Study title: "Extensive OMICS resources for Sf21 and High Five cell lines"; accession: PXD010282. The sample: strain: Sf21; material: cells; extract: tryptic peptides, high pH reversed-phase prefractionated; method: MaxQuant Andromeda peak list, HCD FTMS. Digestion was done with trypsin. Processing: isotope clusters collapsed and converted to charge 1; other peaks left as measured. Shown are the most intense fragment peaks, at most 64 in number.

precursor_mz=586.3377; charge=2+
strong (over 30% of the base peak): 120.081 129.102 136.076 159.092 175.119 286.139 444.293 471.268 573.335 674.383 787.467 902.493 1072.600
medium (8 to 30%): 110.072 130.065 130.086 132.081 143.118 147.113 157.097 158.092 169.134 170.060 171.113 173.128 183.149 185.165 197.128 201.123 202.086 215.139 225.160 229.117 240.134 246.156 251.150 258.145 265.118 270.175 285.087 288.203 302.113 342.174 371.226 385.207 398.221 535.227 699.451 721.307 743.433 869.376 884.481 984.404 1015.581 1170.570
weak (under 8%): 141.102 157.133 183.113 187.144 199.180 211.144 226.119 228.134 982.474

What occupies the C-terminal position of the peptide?
Residue: arginine (R).

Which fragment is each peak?
a2 (129.102) | GL-CO internal (143.118) | b2 (157.097) | y1-NH3 (158.092) | GL internal (171.113) | y1 (175.119) | LT-CO internal (187.144) | LT-H2O internal (197.128) | LD-CO internal (201.123) | LT internal (215.139) | LD internal (229.117) | GLD internal (286.139) | y2 (288.203) | b4 (385.207) | y4 (444.293) | y5 (573.335) | y6 (674.383) | y7 (787.467) | y8 (902.493) | y9 (1015.581) | y10 (1072.600)

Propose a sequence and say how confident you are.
{"VGLDLTEGVLR": "confident, 99%"}

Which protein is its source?
T-complex protein 1 subunit alpha (LOC118269738, A0A2H1X176, Spodoptera frugiperda), residues 489 to 499; it is shared, with other genes numbering 1.

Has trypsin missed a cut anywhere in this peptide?
No site was missed.